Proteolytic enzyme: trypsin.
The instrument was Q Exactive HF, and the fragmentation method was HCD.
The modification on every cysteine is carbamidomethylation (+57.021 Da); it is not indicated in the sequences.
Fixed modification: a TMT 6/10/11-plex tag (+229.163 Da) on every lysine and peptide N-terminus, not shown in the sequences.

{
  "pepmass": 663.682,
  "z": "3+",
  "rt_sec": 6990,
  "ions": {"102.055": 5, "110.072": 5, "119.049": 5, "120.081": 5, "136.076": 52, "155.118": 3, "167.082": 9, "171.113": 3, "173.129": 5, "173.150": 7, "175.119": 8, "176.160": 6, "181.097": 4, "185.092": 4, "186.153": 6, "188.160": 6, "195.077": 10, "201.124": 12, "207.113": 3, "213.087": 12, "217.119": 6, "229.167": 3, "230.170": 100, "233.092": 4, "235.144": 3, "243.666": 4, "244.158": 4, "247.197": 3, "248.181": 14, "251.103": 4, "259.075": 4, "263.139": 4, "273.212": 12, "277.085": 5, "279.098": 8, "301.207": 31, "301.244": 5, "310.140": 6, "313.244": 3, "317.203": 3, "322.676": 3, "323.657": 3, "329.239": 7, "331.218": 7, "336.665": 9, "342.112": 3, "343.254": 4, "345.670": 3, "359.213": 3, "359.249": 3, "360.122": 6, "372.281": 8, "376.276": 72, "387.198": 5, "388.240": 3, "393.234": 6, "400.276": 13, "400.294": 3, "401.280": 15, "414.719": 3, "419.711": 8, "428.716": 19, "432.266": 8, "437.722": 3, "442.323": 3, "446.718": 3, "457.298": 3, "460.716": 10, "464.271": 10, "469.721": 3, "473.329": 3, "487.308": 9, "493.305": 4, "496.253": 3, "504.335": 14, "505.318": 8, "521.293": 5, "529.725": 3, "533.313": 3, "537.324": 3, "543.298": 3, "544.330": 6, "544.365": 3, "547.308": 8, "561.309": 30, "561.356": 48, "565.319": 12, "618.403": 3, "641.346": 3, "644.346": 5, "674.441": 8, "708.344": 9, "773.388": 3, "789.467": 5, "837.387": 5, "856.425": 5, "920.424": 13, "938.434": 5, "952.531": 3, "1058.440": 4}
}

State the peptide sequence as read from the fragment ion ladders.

Precursor (3+) at m/z 663.682: neutral mass 1988.024 Da.

y series, read from the C-terminus, starting from water plus a proton (19.018):
y1 376.276: +357.258 = K(+229.16)
y2 504.335: +128.059 = Q
y3 561.356: +57.021 = G
y4 674.441: +113.085 = L/I
y5 789.467: +115.026 = D
y6 952.531: +163.064 = Y
The whole peptide (MH+) lies 1036.50 above the last y ion, matching an unread stretch

The b ions, taken from the N-terminus, build up from a proton (1.007):
b1 331.218: +330.211 = T with the terminal +229.16
b2 432.266: +101.048 = T
b3 561.309: +129.043 = E
b4 708.344: +147.035 = M(+15.99)
b5 837.387: +129.043 = E
b6 938.434: +101.047 = T

Given the precursor mass, the b ion at 938.434 and the y ion at 952.531 break bonds that are 99.07 apart: V

With a calculated mass of 1988.018 Da, TTEM(ox)ETVYDLGQK is the matched peptide. The masses do not tell L from I, so that choice is not read from the ladders.

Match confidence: confident
Assigned peaks:
mz,ion
102.055,imm. E
136.076,imm. Y
230.170,intact tag
244.158,y2-NH3^2+
331.218,b1
359.249,y1-NH3
376.276,y1
432.266,b2
487.308,y2-NH3
504.335,y2
533.313,a3
543.298,b3-H2O
544.330,y3-NH3
561.309,b3
561.356,y3
641.346,y9^2+
644.346,b4-CH4SO
674.441,y4
708.344,b4
773.388,b5-CH4SO
789.467,y5
837.387,b5
920.424,b6-H2O
938.434,b6
952.531,y6